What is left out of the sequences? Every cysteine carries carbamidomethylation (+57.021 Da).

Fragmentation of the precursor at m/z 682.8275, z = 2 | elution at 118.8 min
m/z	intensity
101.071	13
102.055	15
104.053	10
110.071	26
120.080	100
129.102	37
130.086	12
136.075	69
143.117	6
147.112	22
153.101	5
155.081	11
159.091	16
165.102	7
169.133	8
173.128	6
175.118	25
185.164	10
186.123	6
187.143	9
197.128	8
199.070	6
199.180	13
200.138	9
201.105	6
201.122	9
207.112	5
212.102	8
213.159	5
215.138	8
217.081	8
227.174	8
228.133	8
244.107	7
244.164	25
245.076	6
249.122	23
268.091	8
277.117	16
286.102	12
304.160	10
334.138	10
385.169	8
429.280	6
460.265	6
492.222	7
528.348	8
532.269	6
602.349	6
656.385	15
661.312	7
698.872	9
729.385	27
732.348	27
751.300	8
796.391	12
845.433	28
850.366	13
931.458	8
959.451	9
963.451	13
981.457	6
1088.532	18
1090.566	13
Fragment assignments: imm(F) at 120.08, y(7)+ at 845.43, y(6)+ at 732.35, y(1)+ at 175.12, a(2)+ at 249.12, y(9)+ at 1088.53, b(2)+ at 277.12, imm(W) at 159.09, imm(E) at 102.06, b(3)+ at 334.14, y(2)+ at 304.16, y(5)+ at 661.31, y(4)+ at 532.27
Peptide: FEGWLAEVEER
Confidence: 0.99
Molecular formula: C62H89N15O20; Theoretical neutral mass: 1363.6408 Da; Error: -0.3 ppm; Share of listed intensity explained: 34%; Source protein: Formin binding protein 1 (FNBP1, A0A671X6J2); Residues: 523-533; Organism: Sparus aurata; Precursor neutral mass: 1363.640 Da

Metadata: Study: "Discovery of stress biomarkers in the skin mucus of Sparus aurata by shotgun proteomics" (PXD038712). The sample was prepared from Sparus aurata. Sample details: material: skin mucus; treatment: hypoxia. Proteins were proteolysed with trypsin. Instrument = Q Exactive.